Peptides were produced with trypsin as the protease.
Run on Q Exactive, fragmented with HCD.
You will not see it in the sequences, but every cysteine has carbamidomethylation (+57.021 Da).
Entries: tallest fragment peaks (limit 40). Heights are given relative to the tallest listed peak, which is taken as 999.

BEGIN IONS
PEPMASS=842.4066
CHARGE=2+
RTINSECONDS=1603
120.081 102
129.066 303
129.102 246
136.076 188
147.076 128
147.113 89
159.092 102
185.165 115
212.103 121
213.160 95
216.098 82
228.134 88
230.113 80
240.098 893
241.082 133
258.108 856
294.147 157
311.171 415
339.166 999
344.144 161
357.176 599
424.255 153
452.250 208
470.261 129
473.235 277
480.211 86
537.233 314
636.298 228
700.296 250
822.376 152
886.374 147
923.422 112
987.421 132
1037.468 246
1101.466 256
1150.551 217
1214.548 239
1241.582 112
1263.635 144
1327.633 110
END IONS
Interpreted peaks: y1 = 147.113 | y2 = 294.147 | y4 = 480.211 | y5 = 537.233 | y6 = 700.296 | y7 = 886.374 | y8 = 987.421 | y9 = 1101.466 | y10 = 1214.548 | y11 = 1327.633 | b2 = 258.108 | b3 = 357.176 | b4 = 470.261 | y1-H2O = 129.102 | y5-CH4SO = 473.235 | y6-CH4SO = 636.298 | y7-CH4SO = 822.376 | y8-CH4SO = 923.422 | y9-CH4SO = 1037.468 | y10-CH4SO = 1150.551 | y11-CH4SO = 1263.635 | b2-H2O = 240.098 | b2-NH3 = 241.082 | b3-H2O = 339.166 | b4-H2O = 452.250 | a2 = 230.113 | int(VI-CO) = 185.165 | int(VI) = 213.160 | int(NT) = 216.098 | int(QV) = 228.134 | imm(Y) = 136.076 | imm(W) = 159.092
Top candidate: EQVIINTWYGGEM[+15.9949]K 70%; or EQVILNTWYGGEM[+15.9949]K 30%
Mass alone cannot separate the I and L versions.